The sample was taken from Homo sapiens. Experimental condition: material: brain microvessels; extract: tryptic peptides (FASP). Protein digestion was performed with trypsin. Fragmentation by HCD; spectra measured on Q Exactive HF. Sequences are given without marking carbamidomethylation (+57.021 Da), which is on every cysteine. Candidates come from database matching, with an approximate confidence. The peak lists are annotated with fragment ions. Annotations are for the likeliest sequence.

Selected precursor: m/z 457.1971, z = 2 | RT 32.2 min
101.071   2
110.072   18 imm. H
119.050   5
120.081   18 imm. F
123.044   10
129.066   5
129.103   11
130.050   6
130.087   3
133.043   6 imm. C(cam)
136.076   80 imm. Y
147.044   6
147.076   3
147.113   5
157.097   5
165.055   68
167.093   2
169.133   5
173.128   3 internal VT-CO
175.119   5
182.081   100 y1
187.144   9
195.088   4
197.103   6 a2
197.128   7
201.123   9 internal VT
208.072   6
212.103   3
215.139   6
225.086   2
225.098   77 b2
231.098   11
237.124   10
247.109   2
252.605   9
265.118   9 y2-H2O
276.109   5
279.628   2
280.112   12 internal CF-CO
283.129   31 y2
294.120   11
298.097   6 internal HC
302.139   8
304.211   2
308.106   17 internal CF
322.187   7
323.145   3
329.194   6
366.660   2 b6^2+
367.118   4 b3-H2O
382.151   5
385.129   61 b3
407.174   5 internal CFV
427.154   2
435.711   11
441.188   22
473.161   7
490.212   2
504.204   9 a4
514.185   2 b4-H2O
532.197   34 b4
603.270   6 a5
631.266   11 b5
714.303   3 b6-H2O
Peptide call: SHCFVTY (95%)
Modified residues: only the fixed ones; Calculated mass: 912.3800 Da; Error: -0.4 ppm; Species: Homo sapiens; Neutral mass: 912.380 Da; Termini: one end was not made by the enzyme; Order not fixed by the main ion series: S1-H2